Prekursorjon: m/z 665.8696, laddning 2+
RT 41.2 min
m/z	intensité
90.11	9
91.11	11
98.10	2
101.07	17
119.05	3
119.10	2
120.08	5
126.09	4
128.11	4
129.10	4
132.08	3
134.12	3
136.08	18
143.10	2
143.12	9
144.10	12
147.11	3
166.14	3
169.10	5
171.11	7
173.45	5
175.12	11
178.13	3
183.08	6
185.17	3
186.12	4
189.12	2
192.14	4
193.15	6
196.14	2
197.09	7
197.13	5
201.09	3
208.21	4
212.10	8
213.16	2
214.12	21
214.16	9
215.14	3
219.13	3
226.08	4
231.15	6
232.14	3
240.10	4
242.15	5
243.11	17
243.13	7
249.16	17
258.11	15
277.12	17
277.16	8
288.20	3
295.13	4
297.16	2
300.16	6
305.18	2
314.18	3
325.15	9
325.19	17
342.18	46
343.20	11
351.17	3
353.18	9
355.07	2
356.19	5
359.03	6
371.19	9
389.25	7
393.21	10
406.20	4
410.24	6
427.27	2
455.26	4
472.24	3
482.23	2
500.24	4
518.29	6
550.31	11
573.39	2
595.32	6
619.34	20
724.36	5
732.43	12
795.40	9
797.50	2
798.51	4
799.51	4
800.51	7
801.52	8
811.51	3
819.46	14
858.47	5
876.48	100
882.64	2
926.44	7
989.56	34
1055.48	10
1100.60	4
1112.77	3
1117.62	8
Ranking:
1) VNQIGSLTETLR: 0.99
Share of listed intensity explained: 51% | Cleavages seen: 10 of 11 | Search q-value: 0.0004 | Precursor neutral mass: 1329.725 Da | Residues whose order the peaks leave open: V1-N2
Peak assignments: imm Q (101.07) | internal IG-28 (143.12) | internal IG (171.11) | y1 (175.12) | a2 (186.12) | b2-17 (197.09) | internal LT-18 (197.13) | b2 (214.12) | internal QI-28 (214.16) | internal LT (215.14) | internal QI (242.15) | internal NQ (243.11) | y2 (288.20) | a3 (314.18) | b3-17 (325.15) | b3 (342.18) | internal NQI (356.19) | y3 (389.25) | a4 (427.27) | b4 (455.26) | y4 (518.29) | y10-18(2+) (550.31) | y5 (619.34) | y6 (732.43) | y7 (819.46) | y8-18 (858.47) | y8 (876.48) | y9 (989.56) | y10-17 (1100.60) | y10 (1117.62)

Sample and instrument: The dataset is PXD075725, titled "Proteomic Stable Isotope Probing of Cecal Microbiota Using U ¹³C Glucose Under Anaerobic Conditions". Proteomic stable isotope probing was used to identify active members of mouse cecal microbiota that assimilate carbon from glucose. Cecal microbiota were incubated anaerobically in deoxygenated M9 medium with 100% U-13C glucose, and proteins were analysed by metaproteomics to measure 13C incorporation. Digestion protease: trypsin. Which instrument and fragmentation? Orbitrap Fusion Lumos and HCD.